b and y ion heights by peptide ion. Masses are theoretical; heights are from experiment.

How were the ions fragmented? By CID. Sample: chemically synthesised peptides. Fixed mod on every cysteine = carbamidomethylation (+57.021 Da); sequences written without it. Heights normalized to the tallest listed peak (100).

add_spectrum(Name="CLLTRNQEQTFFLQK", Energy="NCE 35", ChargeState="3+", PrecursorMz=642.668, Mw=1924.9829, peakList=[
    (274.122,13,"b2"),
    (275.171,2,"y2"),
    (387.206,12,"b3"),
    (388.255,6,"y3"),
    (456.253,2,"y7^2+"),
    (488.254,3,"b4"),
    (508.253,10,"b8^2+"),
    (535.324,8,"y4"),
    (572.282,9,"b9^2+"),
    (584.803,2,"y9^2+"),
    (622.806,2,"b10^2+"),
    (682.392,9,"y5"),
    (696.340,3,"b11^2+"),
    (719.875,8,"y11^2+"),
    (758.398,3,"b6"),
    (770.399,45,"y12^2+"),
    (783.440,17,"y6"),
    (826.417,2,"b13^2+"),
    (826.941,100,"y13^2+"),
    (883.483,2,"y14^2+"),
    (886.456,1,"b7"),
    (890.446,4,"b14^2+"),
    (911.499,12,"y7"),
    (1015.499,2,"b8"),
    (1040.541,3,"y8")
])

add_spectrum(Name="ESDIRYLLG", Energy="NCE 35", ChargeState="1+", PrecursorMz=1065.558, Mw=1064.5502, peakList=[
    (601.294,3,"b5"),
    (621.372,2,"y5"),
    (734.456,100,"y6"),
    (849.483,3,"y7"),
    (877.441,2,"b7"),
    (936.515,6,"y8"),
    (990.525,4,"b8")
])

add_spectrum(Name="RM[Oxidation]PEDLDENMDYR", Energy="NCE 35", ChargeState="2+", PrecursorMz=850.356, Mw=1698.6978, peakList=[
    (304.144,3,"b2"),
    (338.182,100,"y2"),
    (453.209,3,"y3"),
    (501.713,1,"b8^2+"),
    (530.239,2,"b4"),
    (558.735,1,"b9^2+"),
    (584.250,1,"y4"),
    (624.255,2,"b10^2+"),
    (645.266,20,"b5"),
    (650.262,8,"y10^2+"),
    (681.769,1,"b11^2+"),
    (698.293,10,"y5"),
    (758.350,2,"b6"),
    (763.300,3,"b12^2+"),
    (772.306,2,"y12^2+"),
    (827.335,44,"y6"),
    (873.377,13,"b7"),
    (942.362,2,"y7"),
    (1002.420,4,"b8"),
    (1055.446,30,"y8"),
    (1116.463,1,"b9"),
    (1170.473,3,"y9"),
    (1247.503,2,"b10"),
    (1299.516,26,"y10"),
    (1362.530,73,"b11"),
    (1396.568,5,"y11"),
    (1525.593,5,"b12"),
    (1543.604,4,"y12")
])

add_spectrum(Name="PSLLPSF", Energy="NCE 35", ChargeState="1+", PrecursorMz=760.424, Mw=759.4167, peakList=[
    (253.118,6,"y2"),
    (298.176,43,"b3"),
    (350.171,97,"y3"),
    (411.260,100,"b4"),
    (463.255,18,"y4"),
    (508.313,9,"b5"),
    (576.339,3,"y5"),
    (595.345,27,"b6")
])

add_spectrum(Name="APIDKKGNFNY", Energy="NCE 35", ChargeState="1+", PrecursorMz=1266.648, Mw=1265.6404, peakList=[
    (397.208,5,"b4"),
    (525.303,20,"b5"),
    (557.235,1,"y4"),
    (614.257,1,"y5"),
    (653.398,26,"b6"),
    (710.420,8,"b7"),
    (742.352,52,"y6"),
    (824.462,22,"b8"),
    (870.447,100,"y7"),
    (971.531,62,"b9"),
    (985.474,48,"y8"),
    (1085.574,68,"b10"),
    (1098.558,13,"y9"),
    (1195.611,8,"y10")
])

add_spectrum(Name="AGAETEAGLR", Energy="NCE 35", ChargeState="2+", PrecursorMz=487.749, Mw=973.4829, peakList=[
    (175.119,9,"y1"),
    (200.103,14,"b3"),
    (288.203,7,"y2"),
    (323.680,2,"y6^2+"),
    (329.146,26,"b4"),
    (345.224,41,"y3"),
    (388.201,3,"y7^2+"),
    (416.262,51,"y4"),
    (423.719,21,"y8^2+"),
    (430.193,13,"b5"),
    (452.230,9,"y9^2+"),
    (545.304,46,"y5"),
    (559.236,17,"b6"),
    (630.273,15,"b7"),
    (646.352,100,"y6"),
    (687.294,4,"b8"),
    (775.394,31,"y7"),
    (800.378,11,"b9"),
    (846.432,7,"y8"),
    (903.453,3,"y9")
])